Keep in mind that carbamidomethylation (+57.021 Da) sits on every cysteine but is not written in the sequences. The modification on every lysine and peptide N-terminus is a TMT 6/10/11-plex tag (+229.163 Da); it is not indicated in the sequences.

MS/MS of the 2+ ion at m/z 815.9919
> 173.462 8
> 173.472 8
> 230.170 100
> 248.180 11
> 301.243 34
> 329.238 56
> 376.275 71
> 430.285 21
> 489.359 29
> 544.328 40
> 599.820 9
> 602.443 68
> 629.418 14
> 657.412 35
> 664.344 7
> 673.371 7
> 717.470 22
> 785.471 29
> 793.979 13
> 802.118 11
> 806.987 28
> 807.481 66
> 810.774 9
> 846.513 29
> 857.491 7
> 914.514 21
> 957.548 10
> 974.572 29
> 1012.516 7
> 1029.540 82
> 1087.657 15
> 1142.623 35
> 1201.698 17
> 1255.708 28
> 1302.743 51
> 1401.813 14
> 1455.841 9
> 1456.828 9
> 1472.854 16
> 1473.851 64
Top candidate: VTNLQEDLLK, probability 0.99
Modifications: only the fixed ones; Chemical formula: C67[13C]8H129N15[15N]2O22; Monoisotopic mass: 1629.9707 Da; Explained intensity: 82%; Cleavages seen: 9 of 9; Protein: Hsp90 chaperone protein kinase-targeting subunit (CTHT_0026190, G0S6B8); Protein positions: 164-173; Protein's organism: Chaetomium thermophilum; Order not fixed by the main ion series: none
Fragment ions: 376.275 is y1+, 489.359 is y2+, 602.443 is y3+, 717.470 is y4+, 846.513 is y5+, 974.572 is y6+, 1087.657 is y7+, 1201.698 is y8+, 1302.743 is y9+, 329.238 is b1+, 430.285 is b2+, 544.328 is b3+, 657.412 is b4+, 785.471 is b5+, 914.514 is b6+, 1029.540 is b7+, 1142.623 is b8+, 1255.708 is b9+, 957.548 is y6-NH3+, 1012.516 is b7-NH3+, 301.243 is a1+, 629.418 is a4+, 806.987 is p-H2O++, 807.481 is p-NH3++, 230.170 is whole tag

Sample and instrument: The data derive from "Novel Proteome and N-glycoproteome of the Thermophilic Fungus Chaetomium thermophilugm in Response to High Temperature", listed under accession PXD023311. Organism of origin: Thermochaetoides thermophila. Sample details: strain: CGMCC 3.17990; material: mycelium; medium: CCM medium; time: 3 days growth; temperature: 30, 50 and 55 °C mixed in one TMT set; fraction: 1. The protein sample was treated with trypsin for digestion. Fragmentation was carried out by HCD, with Q Exactive Plus as the instrument.